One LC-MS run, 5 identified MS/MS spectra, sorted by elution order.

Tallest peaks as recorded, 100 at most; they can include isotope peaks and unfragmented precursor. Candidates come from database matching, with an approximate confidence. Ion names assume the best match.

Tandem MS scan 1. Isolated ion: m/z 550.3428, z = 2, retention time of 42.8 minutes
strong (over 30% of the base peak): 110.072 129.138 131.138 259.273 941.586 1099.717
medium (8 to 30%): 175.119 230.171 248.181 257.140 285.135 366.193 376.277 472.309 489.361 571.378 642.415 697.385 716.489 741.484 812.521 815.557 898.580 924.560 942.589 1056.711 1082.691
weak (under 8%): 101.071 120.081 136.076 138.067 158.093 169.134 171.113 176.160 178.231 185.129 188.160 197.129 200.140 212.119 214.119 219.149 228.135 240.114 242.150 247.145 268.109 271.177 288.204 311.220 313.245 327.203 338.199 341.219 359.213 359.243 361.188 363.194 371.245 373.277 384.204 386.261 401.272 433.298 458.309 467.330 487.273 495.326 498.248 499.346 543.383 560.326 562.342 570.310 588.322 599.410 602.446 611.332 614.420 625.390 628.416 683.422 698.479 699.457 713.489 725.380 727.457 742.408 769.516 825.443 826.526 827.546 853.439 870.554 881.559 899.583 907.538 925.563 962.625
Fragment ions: 110.072 immonium H, 120.081 immonium F, 129.138 reporter ion, 131.138 reporter ion, 230.171 intact tag, 257.140 a2, 285.135 b2, 327.203 internal VNI, 341.219 internal NII, 361.188 internal FVN, 366.193 b3-H2O, 376.277 y1, 384.204 b3, 489.361 y2, 498.248 b4, 602.446 y3, 611.332 b5, 698.479 y4-H2O, 699.457 y4-NH3, 716.489 y4, 815.557 y5, 962.625 y6
Proposed peptide: HFVNIIK(tmt)
Estimated confidence: near certain, 99%
Calculated monoisotopic mass: 1098.6753 Da
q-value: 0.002
From protein: Surfactin synthase subunit 2 (srfAB, Q04747)
Residues: 1454-1460
Order not shown by the fragments: none

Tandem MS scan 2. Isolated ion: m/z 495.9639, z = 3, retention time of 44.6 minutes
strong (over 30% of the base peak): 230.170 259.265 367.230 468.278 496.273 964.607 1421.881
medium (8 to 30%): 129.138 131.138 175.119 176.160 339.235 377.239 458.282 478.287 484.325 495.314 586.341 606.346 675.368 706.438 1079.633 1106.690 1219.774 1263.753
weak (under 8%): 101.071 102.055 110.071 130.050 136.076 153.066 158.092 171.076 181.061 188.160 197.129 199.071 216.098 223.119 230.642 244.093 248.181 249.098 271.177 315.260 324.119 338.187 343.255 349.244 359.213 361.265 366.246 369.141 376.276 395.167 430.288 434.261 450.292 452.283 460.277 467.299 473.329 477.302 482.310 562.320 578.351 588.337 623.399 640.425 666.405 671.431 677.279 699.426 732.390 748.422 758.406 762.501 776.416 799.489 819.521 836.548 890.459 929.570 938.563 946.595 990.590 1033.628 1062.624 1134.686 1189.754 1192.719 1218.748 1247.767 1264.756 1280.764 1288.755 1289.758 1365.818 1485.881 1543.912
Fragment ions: 101.071 immonium Q, 129.138 reporter ion, 131.138 reporter ion, 158.092 y1-NH3, 175.119 y1, 230.170 intact tag, 271.177 y2-NH3, 315.260 a1, 343.255 b1, 430.288 a2, 458.282 b2, 467.299 y4-NH3, 484.325 y4, 586.341 b3, 623.399 y5-NH3, 640.425 y5, 671.431 a4, 699.426 b4, 836.548 y7-CH4SO, 938.563 b6-CH4SO, 964.607 y8-CH4SO, 1079.633 y9-CH4SO, 1134.686 b8-CH4SO, 1247.767 b9-CH4SO, 1485.881 precursor
Proposed peptide: (tmt)-LN(deam)QIM(ox)RPVIR
Estimated confidence: very likely, 90%
Calculated monoisotopic mass: 1484.8700 Da
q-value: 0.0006
From protein: UPF0053 protein YugS (yugS, O05241)
Residues: 281-290
Order not shown by the fragments: P7-I9

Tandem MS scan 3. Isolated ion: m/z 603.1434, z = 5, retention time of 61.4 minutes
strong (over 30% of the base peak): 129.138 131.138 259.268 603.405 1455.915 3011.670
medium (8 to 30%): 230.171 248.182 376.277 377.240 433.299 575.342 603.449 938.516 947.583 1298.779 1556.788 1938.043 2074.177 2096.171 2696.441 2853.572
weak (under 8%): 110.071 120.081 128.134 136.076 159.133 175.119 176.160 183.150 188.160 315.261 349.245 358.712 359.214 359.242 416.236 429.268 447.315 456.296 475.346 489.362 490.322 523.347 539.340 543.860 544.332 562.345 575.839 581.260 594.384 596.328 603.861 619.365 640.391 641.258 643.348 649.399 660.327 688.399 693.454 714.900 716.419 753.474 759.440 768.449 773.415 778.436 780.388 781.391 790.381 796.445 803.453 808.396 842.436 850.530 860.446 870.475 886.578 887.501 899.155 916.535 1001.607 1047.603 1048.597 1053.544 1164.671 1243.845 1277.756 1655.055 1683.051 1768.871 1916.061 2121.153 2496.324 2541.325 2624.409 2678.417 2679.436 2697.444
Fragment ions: 120.081 immonium F, 128.134 reporter ion, 129.138 reporter ion, 131.138 reporter ion, 230.171 intact tag, 358.712 y5^2, 376.277 y1, 433.299 y2, 544.332 y3-H2O, 562.345 y3, 619.365 y4, 716.419 y5, 803.453 y6, 886.578 b4, 916.535 y7, 1048.597 b12^2, 1053.544 y8, 1243.845 b5, 1455.915 b7, 1556.788 y12, 1655.055 a9, 1683.051 b9, 1768.871 y14, 2096.171 b12
Proposed peptide: (tmt)-GK(tmt)LEK(tmt)PDVQFEDISPGEGK(tmt), carrying a sodium ion in place of a proton (+21.982 Da) at an undetermined site
Estimated confidence: very likely, 90%
From protein: Putative Rieske 2Fe-2S iron-sulfur protein YhfW (yhfW, O07622)
Residues: 419-437

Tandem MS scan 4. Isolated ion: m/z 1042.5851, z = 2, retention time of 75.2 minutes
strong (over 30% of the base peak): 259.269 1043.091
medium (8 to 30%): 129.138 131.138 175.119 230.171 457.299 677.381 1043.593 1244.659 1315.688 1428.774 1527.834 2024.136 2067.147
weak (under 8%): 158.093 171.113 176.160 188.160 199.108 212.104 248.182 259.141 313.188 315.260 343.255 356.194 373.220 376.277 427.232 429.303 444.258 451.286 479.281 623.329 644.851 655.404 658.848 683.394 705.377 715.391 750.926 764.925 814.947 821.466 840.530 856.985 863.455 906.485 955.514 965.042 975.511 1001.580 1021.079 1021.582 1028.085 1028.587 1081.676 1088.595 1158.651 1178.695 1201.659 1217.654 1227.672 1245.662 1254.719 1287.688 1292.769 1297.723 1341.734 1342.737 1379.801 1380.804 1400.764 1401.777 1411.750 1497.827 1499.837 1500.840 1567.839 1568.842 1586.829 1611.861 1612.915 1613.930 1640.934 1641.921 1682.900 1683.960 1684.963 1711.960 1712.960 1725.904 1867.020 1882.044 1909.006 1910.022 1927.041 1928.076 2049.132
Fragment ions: 129.138 reporter ion, 131.138 reporter ion, 158.093 y1-NH3, 175.119 y1, 230.171 intact tag, 259.141 y2-NH3, 313.188 internal IQA, 315.260 a1, 343.255 b1, 356.194 y3-NH3, 373.220 y3, 427.232 y4-NH3, 429.303 a2, 444.258 y4, 457.299 b2, 677.381 a4, 705.377 b4, 840.530 y8, 1081.676 y10, 1178.695 y11-NH3, 1244.659 b9, 1245.662 b9+i, 1287.688 a10, 1292.769 y12, 1315.688 b10, 1379.801 y13, 1380.804 y13+i, 1411.750 b11-NH3, 1428.774 b11, 1499.837 a12, 1500.840 a12+i, 1527.834 b12, 1640.934 b13, 1683.960 a14, 1711.960 b14, 1712.960 b14+i
Proposed peptide: (tmt)-INPESPNIQAIVIAPTR with a sodium ion in place of a proton (+21.982 Da); the site is not settled
Estimated confidence: very likely, 90%
From protein: DEAD-box ATP-dependent RNA helicase CshA (cshA, P96614)
Residues: 65-81

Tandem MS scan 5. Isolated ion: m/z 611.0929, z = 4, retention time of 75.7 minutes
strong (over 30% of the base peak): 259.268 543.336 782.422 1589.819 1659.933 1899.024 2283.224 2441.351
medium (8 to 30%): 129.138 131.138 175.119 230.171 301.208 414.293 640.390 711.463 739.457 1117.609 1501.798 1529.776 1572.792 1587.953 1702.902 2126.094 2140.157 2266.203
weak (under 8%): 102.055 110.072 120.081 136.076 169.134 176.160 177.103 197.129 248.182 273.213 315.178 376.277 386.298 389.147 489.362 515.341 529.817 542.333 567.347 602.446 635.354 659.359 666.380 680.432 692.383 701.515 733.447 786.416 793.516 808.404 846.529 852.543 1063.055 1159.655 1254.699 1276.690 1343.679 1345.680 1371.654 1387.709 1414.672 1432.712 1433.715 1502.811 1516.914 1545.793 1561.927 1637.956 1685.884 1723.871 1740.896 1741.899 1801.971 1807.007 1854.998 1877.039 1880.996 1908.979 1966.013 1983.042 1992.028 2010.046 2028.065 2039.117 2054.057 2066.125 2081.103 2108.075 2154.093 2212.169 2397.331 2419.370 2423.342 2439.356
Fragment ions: 102.055 immonium E, 120.081 immonium F, 129.138 reporter ion, 131.138 reporter ion, 136.076 immonium Y, 169.134 internal PV-CO, 175.119 y1, 197.129 internal PV, 230.171 intact tag, 273.213 a1, 301.208 b1, 386.298 a2, 414.293 b2, 515.341 a3, 543.336 b3, 635.354 y5, 640.390 b4, 711.463 a5, 739.457 b5, 782.422 y6, 808.404 internal PSE(na)K(tmt)D, 852.543 b6, 1254.699 y8, 1572.792 y11-NH3, 1589.819 y11, 1659.933 b11, 1685.884 y12-NH3, 1702.902 y12, 1801.971 y13, 1807.007 b12, 1899.024 y14, 2010.046 y15-H2O, 2028.065 y15, 2441.351 precursor
Proposed peptide: (tmt)-ALEPVIPSEK(tmt)DFPYTVR and a sodium ion in place of a proton (+21.982 Da), position not fixed by the fragments
Estimated confidence: very likely, 90%
From protein: Polyribonucleotide nucleotidyltransferase (pnp, P50849)
Residues: 411-427

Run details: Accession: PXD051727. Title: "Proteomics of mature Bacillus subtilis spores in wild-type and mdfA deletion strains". The sample was obtained from Bacillus subtilis PY79. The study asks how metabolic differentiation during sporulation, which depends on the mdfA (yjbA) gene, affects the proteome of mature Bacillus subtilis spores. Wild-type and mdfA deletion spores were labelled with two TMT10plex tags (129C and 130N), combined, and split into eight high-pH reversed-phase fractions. Recorded for this sample: strain: PY79; material: mature spores; extract: high pH reversed-phase peptide fraction; fraction: 5. Protease: trypsin. Spectra were acquired on Orbitrap Fusion.